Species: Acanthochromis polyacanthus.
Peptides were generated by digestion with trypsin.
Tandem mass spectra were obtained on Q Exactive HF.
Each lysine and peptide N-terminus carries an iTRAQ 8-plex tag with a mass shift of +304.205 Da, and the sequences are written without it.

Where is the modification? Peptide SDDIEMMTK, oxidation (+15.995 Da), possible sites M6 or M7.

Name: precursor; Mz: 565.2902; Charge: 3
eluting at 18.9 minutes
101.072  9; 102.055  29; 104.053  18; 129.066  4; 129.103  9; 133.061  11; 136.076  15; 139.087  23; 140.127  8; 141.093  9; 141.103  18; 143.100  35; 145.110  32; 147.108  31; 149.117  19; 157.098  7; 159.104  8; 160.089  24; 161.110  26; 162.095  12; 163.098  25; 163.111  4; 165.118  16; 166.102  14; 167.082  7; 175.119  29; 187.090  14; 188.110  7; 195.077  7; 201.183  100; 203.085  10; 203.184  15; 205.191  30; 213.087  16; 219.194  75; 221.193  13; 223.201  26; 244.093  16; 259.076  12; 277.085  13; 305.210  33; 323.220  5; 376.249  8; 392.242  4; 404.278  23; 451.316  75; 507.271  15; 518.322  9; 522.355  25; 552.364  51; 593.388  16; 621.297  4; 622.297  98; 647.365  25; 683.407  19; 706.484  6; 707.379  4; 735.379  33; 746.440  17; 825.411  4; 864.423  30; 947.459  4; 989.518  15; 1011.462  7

There is a fit between y3 at 683.407 and b6 at 1011.462 and M6, and none between y3 at 683.407 and b6 at 1011.462 and M7. The peptide is SDDIEM[+15.9949]MTK, with the modification on M6.

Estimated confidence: 98%
Annotated peaks: y1 at 451.32, y2 at 552.36, y3 at 683.41, b1 at 392.24, b2 at 507.27, b3 at 622.30, b4 at 735.38, b5 at 864.42, b6 at 1011.46, b6-CH4SO at 947.46, Imm-E at 102.06, Imm-M at 104.05, intact tag at 305.21